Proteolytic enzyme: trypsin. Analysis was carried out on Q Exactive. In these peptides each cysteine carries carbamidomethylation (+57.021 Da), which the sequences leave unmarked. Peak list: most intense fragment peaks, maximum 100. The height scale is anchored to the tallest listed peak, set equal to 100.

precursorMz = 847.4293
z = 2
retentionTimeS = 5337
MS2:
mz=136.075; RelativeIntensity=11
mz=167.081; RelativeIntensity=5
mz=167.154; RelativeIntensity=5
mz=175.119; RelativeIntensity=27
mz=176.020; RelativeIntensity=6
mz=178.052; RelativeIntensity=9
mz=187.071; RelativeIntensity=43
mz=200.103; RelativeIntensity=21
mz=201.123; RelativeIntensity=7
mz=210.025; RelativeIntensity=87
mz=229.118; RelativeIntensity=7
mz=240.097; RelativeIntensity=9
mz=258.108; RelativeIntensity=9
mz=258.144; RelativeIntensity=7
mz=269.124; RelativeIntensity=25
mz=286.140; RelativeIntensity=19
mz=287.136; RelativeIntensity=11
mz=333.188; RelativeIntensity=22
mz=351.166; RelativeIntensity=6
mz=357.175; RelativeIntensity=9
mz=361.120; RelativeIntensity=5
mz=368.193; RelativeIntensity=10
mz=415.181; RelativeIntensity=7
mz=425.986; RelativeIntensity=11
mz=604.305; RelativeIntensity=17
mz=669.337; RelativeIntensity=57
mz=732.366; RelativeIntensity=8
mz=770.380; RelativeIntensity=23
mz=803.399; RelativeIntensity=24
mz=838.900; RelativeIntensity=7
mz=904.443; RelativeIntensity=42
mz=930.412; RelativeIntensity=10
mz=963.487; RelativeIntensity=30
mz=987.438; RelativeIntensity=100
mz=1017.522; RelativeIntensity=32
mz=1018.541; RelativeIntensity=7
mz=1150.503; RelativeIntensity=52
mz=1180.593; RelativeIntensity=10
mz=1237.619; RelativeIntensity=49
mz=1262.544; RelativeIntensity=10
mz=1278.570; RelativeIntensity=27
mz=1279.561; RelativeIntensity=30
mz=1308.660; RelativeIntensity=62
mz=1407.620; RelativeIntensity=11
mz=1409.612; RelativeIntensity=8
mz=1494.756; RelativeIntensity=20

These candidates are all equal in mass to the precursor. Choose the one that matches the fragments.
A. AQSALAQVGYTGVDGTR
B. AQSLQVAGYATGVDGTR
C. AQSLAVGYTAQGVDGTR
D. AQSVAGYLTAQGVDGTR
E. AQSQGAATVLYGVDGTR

Option D, AQSVAGYLTAQGVDGTR. How many b and y ions does each candidate match? 6 for A, 6 for B, 9 for C, 13 for D and 6 for E.

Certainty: near certain
Fragment annotation: 175.119 y1, 333.188 y3, 604.305 y6, 732.366 y7, 803.399 y8, 904.443 y9, 1017.522 y10, 1180.593 y11, 1237.619 y12, 1308.660 y13, 1494.756 y15, 200.103 b2, 287.136 b3, 269.124 b3-H2O, 368.193 b4-H2O, 258.144 int(SVA), 136.075 imm Y